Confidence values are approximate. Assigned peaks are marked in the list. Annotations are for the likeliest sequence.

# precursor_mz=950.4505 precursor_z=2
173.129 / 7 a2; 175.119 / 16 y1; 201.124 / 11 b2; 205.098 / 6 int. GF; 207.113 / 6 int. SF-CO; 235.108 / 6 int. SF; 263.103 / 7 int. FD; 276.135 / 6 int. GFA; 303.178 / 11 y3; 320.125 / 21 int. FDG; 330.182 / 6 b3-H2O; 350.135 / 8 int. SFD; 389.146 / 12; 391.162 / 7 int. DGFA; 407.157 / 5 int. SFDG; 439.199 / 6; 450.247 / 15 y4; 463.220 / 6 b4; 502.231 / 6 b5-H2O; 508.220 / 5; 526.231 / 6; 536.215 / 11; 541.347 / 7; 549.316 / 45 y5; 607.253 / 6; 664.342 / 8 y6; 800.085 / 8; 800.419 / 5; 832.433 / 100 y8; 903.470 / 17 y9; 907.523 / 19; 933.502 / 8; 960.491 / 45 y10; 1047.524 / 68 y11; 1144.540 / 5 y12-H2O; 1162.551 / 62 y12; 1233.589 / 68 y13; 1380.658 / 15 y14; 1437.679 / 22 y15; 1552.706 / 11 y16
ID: LSFDGFADSGAPADVFGAR
Confidence: very strong, 99%
Intensity explained: 87%
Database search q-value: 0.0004
From protein: Putative Vitamin B12 transporter BtuB (NITINOP_2550, A0A0S4L0I7)
Residues: 260-278
Taxon: Candidatus Nitrospira
Order not shown by the fragments: L1-S2, P12-A13, G17-A18

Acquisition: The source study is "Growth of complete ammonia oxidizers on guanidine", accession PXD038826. The sample is from Candidatus Nitrospira inopinata. Enzymatic digestion was performed using trypsin. Spectra from Q Exactive HF, fragmentation method HCD.